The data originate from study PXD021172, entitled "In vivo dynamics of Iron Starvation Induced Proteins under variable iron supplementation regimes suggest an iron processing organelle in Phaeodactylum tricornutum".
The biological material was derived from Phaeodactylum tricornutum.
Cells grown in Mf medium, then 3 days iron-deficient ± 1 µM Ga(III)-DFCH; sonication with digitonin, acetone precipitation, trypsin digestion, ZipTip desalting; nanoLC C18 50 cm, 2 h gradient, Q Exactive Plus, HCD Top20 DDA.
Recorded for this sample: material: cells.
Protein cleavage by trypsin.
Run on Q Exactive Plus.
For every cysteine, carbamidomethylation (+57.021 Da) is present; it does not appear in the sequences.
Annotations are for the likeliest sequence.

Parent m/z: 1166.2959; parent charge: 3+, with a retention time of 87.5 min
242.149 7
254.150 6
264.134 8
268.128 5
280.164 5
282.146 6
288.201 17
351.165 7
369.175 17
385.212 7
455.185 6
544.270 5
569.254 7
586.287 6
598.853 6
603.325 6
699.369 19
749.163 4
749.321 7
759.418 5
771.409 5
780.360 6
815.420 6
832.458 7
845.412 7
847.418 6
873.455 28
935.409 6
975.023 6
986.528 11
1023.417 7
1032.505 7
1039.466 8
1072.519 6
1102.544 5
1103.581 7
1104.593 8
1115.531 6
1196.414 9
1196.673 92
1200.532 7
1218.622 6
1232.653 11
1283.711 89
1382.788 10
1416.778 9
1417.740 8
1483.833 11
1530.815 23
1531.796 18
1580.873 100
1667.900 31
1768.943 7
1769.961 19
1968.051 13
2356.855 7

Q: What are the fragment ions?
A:
y2	288.20
y4	603.33
y6	759.42
y7	873.46
y8	986.53
y10	1196.67
y10 2+	598.85
y11	1283.71
y12	1382.79
y13	1483.83
y14	1580.87
y15	1667.90
y16	1768.94
b6	586.29
b7	699.37
b11	1232.65
b13	1416.78
b14	1530.82
y18-H2O 2+	975.02
b3-H2O	254.15
b4-NH3	369.18
b6-NH3	569.25
b8-NH3	845.41
b29-H2O 2+	1531.80

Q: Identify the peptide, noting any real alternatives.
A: SAINEALYKLEALNPTTSPTVSPLLNGVWELR
Reliability: confident

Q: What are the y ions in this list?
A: y2, y4, y6, y7, y8, y10, y11, y12, y13, y14, y15 and y16.

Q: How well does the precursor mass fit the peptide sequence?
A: Error +1.3 ppm vs. calculated m/z 1166.2944.

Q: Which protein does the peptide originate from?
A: Plastid lipid-associated protein/fibrillin conserved domain-containing protein (PTTT1_LOCUS11711, A0A8J9S553), residues 112 to 143.